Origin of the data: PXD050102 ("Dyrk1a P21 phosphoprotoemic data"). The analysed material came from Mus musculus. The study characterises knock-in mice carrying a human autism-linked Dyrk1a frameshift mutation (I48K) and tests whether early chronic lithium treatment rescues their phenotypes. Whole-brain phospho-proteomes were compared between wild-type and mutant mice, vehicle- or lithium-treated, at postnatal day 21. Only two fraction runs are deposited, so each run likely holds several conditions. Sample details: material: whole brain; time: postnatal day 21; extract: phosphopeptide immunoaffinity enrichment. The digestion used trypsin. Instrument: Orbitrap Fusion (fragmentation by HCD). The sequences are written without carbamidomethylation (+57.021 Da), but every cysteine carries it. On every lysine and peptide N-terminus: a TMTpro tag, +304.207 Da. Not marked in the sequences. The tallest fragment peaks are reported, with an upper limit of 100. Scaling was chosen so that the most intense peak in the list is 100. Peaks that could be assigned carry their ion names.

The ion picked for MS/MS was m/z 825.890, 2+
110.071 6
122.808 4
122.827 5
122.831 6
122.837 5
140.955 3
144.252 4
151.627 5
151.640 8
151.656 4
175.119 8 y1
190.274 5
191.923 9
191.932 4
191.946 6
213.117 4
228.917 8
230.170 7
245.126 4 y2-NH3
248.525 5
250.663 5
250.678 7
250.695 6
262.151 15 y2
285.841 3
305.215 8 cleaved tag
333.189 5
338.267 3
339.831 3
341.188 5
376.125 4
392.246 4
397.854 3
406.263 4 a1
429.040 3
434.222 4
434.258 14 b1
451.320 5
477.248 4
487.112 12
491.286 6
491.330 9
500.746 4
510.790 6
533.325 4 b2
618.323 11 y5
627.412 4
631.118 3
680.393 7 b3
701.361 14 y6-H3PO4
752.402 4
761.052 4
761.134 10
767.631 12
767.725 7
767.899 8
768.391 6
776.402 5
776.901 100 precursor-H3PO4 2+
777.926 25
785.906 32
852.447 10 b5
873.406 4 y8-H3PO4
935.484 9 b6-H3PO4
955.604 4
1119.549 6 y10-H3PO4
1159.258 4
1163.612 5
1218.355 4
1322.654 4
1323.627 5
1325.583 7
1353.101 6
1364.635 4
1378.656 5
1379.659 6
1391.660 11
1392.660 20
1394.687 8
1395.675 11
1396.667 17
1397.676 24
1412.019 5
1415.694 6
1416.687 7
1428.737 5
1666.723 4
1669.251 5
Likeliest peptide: EVFGDT(ph)LNESR
Chance of being right: 0.99
Modified residues: phosphorylation on T6
Molecular formula: C61[13C]7H109N16[15N]2O27P
Matched intensity: 31%
Bond coverage: 7 of 10
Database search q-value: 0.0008
Neutral mass: 1649.765 Da